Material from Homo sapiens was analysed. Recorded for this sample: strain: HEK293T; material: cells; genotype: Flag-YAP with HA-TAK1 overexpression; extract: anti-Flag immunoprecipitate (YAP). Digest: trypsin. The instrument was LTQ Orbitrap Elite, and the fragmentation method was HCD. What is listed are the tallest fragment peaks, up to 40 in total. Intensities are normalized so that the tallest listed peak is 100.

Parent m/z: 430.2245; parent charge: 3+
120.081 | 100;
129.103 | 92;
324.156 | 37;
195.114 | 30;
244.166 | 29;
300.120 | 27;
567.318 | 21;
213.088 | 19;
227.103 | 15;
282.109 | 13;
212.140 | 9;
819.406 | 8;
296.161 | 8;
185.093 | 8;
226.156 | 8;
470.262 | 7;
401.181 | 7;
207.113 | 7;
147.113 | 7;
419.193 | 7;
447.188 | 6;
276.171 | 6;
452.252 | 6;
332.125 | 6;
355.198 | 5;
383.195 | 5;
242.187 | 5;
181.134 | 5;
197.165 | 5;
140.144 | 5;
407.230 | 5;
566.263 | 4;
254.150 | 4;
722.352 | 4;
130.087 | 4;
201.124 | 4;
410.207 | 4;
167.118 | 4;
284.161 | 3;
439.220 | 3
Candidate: PDSFFKPPEPK
Estimated confidence: 99%
Elemental formula: C62H89N13O17 | Precursor mass error: +1.3 ppm | Matched intensity: 85% | Bond coverage: 7 of 10 | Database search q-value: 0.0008 | Source protein: Transcriptional coactivator YAP1 (YAP1, P46937) | Location: 92-102 | Organism: Homo sapiens | Specificity: one end was not made by the enzyme | Order taken from the database: P1-D2, F5-K6, P8-E9
Annotation:
mz,ion
147.113,y(1)
244.166,y(2)
470.262,y(4)
567.318,y(5)
284.161,y(5)^2+
213.088,b(2)
300.120,b(3)
447.188,b(4)
722.352,b(6)
819.406,b(7)
410.207,b(7)^2+
129.103,y(1)-18
130.087,y(1)-17
226.156,y(2)-18
355.198,y(3)-18
452.252,y(4)-18
282.109,b(3)-18
185.093,a(2)
419.193,a(4)
167.118,int(PP-28)
195.114,int(PP)
227.103,int(PE)
276.171,int(FK)
324.156,int(PPE)
120.081,imm(F)